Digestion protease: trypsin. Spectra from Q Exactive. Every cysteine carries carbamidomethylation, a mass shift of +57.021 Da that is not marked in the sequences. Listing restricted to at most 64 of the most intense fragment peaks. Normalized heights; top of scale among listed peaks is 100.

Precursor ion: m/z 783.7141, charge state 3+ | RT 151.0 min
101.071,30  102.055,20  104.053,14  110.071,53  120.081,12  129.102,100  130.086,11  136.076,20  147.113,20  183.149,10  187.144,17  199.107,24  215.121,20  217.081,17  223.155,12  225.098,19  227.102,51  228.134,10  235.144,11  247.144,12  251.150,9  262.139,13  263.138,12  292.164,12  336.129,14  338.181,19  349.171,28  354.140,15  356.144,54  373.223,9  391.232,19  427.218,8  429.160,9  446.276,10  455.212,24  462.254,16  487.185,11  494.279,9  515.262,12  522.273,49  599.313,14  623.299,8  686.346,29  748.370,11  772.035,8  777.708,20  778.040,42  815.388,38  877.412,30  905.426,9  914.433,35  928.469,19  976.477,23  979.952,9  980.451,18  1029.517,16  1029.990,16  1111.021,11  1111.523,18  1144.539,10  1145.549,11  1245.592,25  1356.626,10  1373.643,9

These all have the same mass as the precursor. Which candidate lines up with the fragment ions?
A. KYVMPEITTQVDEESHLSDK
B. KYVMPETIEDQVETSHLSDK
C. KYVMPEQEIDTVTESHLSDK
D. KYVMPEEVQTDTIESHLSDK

(D)
Matched b and y ions: 14 for A, 13 for B, 14 for C and 23 for D.

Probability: 0.99
Peak assignments: Imm-Q = 101.071, Imm-E = 102.055, Imm-M = 104.053, Imm-H = 110.071, y(1)-H2O+ = 129.102, y(1)-NH3+ = 130.086, Imm-Y = 136.076, y(1)+ = 147.113, internal PE-CO = 199.107, internal TD = 217.081, internal HL-CO = 223.155, internal SH = 225.098, internal PE = 227.102, internal VQ = 228.134, internal YV-CO = 235.144, internal HL = 251.150, y(2)+ = 262.139, internal YV = 263.138, b(2)+ = 292.164, internal ESH-H2O = 336.129, internal SHL = 338.181, y(3)+ = 349.171, internal ESH = 354.140, internal PEE = 356.144, b(3)-H2O+ = 373.223, b(3)+ = 391.232, internal PEEV = 455.212, y(4)+ = 462.254, internal MPEE = 487.185, a(4)+ = 494.279, y(9)++ = 515.262, b(4)+ = 522.273, y(5)+ = 599.313, y(11)++ = 623.299, y(6)+ = 686.346, b(6)+ = 748.370, precursor-H2O+++ = 777.708, precursor-NH3+++ = 778.040, y(7)+ = 815.388, b(7)+ = 877.412, y(16)-H2O++ = 905.426, y(16)++ = 914.433, y(8)+ = 928.469, b(8)+ = 976.477, y(17)++ = 979.952, y(17)++ M+1 = 980.451, y(9)+ = 1029.517, y(19)++ = 1111.021, y(19)++ M+1 = 1111.523, y(10)+ = 1144.539, y(10)+ M+1 = 1145.549, y(11)+ = 1245.592, y(12)-NH3+ = 1356.626, y(12)+ = 1373.643